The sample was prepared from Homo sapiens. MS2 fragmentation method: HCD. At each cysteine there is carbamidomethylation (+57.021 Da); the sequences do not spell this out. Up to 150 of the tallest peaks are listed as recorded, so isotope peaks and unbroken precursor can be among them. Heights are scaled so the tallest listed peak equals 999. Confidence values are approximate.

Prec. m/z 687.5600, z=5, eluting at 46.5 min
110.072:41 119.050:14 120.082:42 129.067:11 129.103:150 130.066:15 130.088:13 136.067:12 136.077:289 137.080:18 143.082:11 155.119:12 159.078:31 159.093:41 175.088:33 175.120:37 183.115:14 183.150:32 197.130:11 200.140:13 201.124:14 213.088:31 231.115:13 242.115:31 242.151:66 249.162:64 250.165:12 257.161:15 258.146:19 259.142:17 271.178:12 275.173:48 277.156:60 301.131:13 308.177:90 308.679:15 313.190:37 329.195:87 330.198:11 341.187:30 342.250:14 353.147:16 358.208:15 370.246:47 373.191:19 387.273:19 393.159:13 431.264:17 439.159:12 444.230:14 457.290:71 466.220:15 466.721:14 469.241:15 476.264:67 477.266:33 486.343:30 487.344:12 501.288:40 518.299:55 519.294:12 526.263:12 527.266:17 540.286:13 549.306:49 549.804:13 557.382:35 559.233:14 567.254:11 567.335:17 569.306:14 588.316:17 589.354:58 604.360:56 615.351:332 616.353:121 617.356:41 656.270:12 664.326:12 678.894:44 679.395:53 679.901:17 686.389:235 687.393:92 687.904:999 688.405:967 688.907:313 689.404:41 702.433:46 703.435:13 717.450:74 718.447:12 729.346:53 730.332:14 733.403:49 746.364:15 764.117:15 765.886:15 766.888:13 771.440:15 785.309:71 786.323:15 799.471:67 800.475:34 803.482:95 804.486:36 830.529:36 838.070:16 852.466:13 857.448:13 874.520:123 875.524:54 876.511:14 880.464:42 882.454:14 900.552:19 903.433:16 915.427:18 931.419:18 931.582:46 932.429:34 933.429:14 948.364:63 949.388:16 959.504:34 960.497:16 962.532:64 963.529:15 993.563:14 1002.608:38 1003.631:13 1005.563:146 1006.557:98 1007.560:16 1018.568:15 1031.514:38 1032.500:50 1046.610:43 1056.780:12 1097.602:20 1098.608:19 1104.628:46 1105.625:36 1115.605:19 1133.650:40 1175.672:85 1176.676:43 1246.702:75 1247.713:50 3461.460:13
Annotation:
m/z 175.12: y1
m/z 329.20: y3
m/z 476.26: y4
m/z 589.35: y5
m/z 702.43: y6
m/z 803.48: y7
m/z 874.52: y8
m/z 1005.56: y9
m/z 1104.63: y10
m/z 1175.67: y11
m/z 1246.70: y12
m/z 678.89: y13-H2O++
m/z 679.40: y13-NH3++
m/z 242.15: AAV internal
m/z 271.18: KAA internal
m/z 358.21: SKAA internal
m/z 370.25: KAAV internal
m/z 373.19: AAVM internal
m/z 110.07: imm. H
m/z 120.08: imm. F
m/z 136.08: imm. Y
m/z 137.08: imm. Y 13C
m/z 330.20: y3 13C
m/z 477.27: y4 13C
m/z 679.90: y13-NH3++ 13C
m/z 703.44: y6 13C
m/z 804.49: y7 13C
m/z 875.52: y8 13C
m/z 1105.63: y10 13C
m/z 1176.68: y11 13C
m/z 1247.71: y12 13C
Likeliest peptide: LFMN[Deamidated]AYTMRGAGAVIHTHSKAAVMATLLFPGR
ID confidence: fair, 70%
Runners-up: LFMNAYTMRGAGAVIHTHSKAAVMATLLFPGR at M+1 (speculative, 15%)
Protein match: Methylthioribulose-1-phosphate dehydratase (APIP, Q96GX9)
Protein positions: 100-131
Neutral mass: 3432.764 Da